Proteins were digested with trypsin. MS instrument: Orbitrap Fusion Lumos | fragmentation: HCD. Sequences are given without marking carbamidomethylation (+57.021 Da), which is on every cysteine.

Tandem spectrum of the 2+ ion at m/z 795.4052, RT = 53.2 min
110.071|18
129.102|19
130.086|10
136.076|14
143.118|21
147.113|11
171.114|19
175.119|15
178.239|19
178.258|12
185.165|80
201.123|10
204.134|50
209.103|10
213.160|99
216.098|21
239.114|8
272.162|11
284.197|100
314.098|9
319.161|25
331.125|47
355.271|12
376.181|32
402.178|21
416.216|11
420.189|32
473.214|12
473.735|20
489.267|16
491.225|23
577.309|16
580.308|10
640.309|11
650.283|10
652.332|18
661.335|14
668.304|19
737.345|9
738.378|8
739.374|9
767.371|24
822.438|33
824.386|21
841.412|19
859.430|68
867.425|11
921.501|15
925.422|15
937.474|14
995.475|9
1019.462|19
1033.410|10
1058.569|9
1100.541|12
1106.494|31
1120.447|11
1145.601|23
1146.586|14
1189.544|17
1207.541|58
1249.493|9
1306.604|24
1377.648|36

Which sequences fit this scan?
IVAVTSCPTGIAHTY [almost certain]

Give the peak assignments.
b3 284.20
b2 213.16
a2 185.17
y8 859.43
y11 1207.54
y13 1377.65
y3 420.19
y10 1106.49
y12 1306.60
y4 491.23
int VA-28 143.12
y3-18 402.18
y9 1019.46
int VA 171.11
immonium H 110.07
int PTGIAH 577.31
immonium Y 136.08
y6 661.34
y4-18 473.21
int AVT 272.16
int AH 209.10
int VT 201.12
int HT 239.11

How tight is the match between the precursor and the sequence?
m/z (calc) = 795.4032; error = +2.5 ppm.

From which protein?
PTS system D-fructose-specific IIB component (F1P-forming), Frc family / PTS system D-fructose-specific IIC component (F1P-forming), Frc family (Moth_0013, Q2RMI6), residues 4 to 18 (shared; other genes: 1).